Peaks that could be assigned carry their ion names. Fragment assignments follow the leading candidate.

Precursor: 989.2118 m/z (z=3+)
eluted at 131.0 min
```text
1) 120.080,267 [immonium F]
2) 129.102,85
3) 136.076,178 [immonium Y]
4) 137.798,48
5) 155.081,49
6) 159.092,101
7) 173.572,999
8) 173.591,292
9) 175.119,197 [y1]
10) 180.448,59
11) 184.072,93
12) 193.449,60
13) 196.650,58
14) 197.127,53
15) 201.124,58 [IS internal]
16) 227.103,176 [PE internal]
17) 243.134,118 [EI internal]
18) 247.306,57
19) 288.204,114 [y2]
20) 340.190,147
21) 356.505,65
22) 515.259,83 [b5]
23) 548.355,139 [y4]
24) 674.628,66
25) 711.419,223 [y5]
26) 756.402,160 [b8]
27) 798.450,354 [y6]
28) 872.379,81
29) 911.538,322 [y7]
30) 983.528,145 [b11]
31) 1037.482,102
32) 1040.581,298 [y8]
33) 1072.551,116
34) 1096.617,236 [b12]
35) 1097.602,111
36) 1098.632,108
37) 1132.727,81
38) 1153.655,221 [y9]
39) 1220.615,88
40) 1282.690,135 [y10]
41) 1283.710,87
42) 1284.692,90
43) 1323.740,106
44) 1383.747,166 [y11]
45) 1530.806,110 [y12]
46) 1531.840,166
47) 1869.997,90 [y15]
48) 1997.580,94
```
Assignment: MVGQVLGAVGALPEIFTELEISYFLLR
Est. probability: 99%
Competing matches: n/a
Chemical formula: C139H221N31O38S | Calculated mass: 2964.6035 Da | Precursor mass error: +3.4 ppm | Matched intensity: 52% | Measured neutral mass: 2964.614 Da | Residues the ladder does not order: M1-V5, L6-A8, V9-A11, P13-I15, F24-L25

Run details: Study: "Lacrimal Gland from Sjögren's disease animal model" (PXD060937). The analysed material came from Mus musculus. Proteolytic enzyme: trypsin. Fragmentation was carried out by HCD, with Orbitrap Fusion ETD as the instrument.